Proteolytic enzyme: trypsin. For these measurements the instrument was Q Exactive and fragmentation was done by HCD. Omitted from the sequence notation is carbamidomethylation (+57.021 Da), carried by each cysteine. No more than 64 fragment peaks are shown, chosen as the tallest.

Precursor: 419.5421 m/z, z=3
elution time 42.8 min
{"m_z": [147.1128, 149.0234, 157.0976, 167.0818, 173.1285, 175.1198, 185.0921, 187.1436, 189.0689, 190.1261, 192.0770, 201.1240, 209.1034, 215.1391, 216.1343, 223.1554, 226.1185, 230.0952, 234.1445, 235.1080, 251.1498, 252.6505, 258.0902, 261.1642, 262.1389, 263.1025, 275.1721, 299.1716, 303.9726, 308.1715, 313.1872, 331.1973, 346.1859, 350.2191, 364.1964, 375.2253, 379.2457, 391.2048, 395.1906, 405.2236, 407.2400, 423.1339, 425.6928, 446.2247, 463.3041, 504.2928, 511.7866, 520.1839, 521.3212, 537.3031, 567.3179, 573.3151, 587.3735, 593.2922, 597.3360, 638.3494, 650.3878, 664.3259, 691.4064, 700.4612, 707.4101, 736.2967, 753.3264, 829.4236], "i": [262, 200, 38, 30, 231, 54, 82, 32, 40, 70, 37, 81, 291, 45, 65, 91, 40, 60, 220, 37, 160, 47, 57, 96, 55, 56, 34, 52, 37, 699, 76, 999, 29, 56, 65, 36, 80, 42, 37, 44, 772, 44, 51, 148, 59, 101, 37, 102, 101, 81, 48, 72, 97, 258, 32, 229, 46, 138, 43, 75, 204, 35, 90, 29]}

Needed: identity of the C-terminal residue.
K = lysine.

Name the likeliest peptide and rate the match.
AHVVPCFDPSK
Match confidence: very high, 99%

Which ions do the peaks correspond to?
y3 331.20, b4 407.24, b3 308.17, b2 209.10, y1 147.11, y5 593.29, y2 234.14, y4 446.22, b6 664.33, internal-PCFD 520.18, b5 504.29, y6 753.33, internal-PS 185.09, a4 379.25, y3-H2O 313.19, y2-H2O 216.13, internal-PC-CO 230.10, internal-PC 258.09, internal-FD 263.10, y7(2+) 425.69, b5(2+) 252.65, internal-CFD 423.13, y3-H2O(2+) 157.10, internal-FD-CO 235.11, y6-NH3 736.30, internal-PS-H2O 167.08